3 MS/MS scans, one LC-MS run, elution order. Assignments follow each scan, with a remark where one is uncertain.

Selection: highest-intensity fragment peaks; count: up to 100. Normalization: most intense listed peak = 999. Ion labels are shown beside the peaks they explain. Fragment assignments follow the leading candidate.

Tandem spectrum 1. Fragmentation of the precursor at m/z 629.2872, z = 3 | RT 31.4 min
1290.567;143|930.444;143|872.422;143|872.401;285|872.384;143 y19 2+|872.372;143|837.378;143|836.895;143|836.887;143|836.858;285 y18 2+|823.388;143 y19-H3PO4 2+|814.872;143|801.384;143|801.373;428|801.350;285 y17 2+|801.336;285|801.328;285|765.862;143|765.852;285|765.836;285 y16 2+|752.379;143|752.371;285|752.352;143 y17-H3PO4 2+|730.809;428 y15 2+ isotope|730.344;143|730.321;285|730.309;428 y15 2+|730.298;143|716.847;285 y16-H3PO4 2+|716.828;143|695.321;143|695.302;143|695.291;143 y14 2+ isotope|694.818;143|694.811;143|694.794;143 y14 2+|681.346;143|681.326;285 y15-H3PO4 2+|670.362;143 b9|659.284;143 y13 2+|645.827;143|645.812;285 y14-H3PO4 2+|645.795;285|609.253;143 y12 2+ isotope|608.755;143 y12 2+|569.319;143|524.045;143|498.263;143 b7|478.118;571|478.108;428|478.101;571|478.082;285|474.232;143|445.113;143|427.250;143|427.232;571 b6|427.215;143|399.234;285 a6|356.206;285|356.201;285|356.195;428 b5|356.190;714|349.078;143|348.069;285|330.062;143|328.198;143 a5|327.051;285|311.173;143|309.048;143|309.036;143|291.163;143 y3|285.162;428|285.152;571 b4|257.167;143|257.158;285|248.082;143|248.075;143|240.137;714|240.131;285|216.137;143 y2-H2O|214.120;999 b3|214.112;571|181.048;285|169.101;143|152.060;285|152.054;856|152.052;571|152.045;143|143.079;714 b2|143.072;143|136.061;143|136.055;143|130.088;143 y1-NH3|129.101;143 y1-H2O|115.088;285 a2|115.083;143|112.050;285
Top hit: AAAAAAAATGDRTSNS[+79.9663]GAGSK, 55%; else AAAAAAAATGDRTS[+79.9663]NSGAGSK, 15%; else AAAAAAAATGDRTSNSGAGS[+79.9663]K, 15%
Protein match: Uncharacterized protein (CHLRE_06g263250v5, A0A2K3DMT2)

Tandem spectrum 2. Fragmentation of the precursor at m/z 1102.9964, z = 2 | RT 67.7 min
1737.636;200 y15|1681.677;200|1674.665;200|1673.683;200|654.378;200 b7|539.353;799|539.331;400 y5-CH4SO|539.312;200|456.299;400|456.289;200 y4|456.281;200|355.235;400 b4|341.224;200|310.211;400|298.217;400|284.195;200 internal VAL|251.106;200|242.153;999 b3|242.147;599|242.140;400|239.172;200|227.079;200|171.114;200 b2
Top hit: AVALLGEDDEDEDDDM[+15.9949]PLAR, 90%
Modifications: oxidation on M16
Error: +16.1 ppm
Cleavages seen: 6 of 19
Protein match: Pescadillo homolog (CHLRE_16g683793v5, A0A2K3CU29)
Cleavage: one end was not made by the enzyme

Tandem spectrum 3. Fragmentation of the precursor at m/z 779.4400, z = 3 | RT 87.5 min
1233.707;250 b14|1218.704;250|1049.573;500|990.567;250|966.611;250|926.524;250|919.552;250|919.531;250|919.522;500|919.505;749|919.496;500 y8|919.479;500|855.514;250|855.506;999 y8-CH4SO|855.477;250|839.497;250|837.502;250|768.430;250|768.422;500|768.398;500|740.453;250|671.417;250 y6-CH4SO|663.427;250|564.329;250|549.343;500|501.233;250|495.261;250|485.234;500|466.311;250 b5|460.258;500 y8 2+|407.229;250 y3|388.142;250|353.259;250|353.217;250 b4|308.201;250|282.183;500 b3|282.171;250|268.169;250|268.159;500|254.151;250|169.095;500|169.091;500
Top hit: LAPALPGLIGGSADLAPSNLTLM[+15.9949]K, 70%

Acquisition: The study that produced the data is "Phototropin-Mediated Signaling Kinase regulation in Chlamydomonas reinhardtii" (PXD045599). Sample: Chlamydomonas reinhardtii. Digestion enzyme: trypsin. Data were collected on TripleTOF 5600.